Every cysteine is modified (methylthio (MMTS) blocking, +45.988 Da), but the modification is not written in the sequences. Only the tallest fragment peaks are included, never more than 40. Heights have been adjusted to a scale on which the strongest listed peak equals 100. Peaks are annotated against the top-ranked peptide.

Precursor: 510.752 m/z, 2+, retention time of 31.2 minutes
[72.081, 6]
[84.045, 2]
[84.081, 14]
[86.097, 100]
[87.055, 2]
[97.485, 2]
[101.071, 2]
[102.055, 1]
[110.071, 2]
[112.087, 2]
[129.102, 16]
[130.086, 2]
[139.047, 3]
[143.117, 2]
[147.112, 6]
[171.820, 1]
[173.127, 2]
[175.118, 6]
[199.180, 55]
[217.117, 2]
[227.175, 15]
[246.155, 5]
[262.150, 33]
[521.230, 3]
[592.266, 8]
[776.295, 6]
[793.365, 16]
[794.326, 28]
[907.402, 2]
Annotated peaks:
| m/z | ion |
|---|---|
| 175.118 | y1 |
| 262.150 | y2 |
| 521.230 | y5 |
| 592.266 | y6 |
| 794.326 | y8 |
| 907.402 | y9 |
| 227.175 | b2 |
| 199.180 | a2 |
| 86.097 | Imm-L/I |
| 112.087 | Imm-R-NH3 |
Likeliest peptide: IISDASGN[Deamidated]SR
P(correct): 98%
Mods: deamidation on N8; Bonds covered: 6 of 9; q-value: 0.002; Source protein: Prolyl 3,4-dihydroxylase TPA1 (TPA1, P40032); Residues: 452-461; Taxon: Saccharomyces cerevisiae; Observed mass: 1019.489 Da

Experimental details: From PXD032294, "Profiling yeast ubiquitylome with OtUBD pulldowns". Origin (species): Saccharomyces cerevisiae. Sample conditions: material: whole cell lysate, affinity pulldown eluate; medium: YPD; time: mid-exponential phase. Peptides were generated by digestion with trypsin. Acquisition was done on Q Exactive.